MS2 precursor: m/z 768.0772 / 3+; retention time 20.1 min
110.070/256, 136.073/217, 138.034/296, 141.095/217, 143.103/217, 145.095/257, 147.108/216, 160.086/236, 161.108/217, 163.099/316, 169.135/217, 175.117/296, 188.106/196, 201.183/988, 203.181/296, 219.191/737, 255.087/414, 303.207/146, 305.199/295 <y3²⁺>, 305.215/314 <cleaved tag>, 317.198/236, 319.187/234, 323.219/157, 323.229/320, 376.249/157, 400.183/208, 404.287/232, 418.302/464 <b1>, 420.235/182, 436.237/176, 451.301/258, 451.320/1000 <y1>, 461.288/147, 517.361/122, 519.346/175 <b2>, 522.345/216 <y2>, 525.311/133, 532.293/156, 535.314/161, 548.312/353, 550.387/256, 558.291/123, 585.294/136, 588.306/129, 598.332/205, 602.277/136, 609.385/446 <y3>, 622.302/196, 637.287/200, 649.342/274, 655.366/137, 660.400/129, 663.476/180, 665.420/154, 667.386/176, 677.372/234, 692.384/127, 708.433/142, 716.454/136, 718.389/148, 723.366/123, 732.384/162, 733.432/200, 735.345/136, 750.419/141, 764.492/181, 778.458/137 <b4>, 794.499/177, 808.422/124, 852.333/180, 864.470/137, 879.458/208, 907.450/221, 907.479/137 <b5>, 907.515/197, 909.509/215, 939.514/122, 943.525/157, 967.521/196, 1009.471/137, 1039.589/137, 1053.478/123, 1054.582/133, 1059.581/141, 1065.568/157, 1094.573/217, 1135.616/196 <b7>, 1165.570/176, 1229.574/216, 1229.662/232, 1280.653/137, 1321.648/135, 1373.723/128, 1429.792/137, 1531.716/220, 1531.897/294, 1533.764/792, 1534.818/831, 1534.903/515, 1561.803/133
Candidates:
  (itraq8)-LTMQEIDNSNGSVSAK(itraq8) (0.90)
Modified residues: an iTRAQ 8-plex tag on the N-terminus and an iTRAQ 8-plex tag on K16
Formula: C82[13C]14H164N26[15N]2O34S
Mass error: +0.1 ppm
Share of listed intensity explained: 14%
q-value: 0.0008

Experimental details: The analysed material came from Arachis hypogaea. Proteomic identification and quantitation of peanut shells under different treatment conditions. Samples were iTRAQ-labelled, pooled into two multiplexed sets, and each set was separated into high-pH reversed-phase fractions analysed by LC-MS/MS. The sample: run type: fraction series; material: shell; extract: high-pH reversed-phase peptide fraction; itraq channels: mixed treatment conditions. Proteins were proteolysed with trypsin. Instrument = TripleTOF 5600.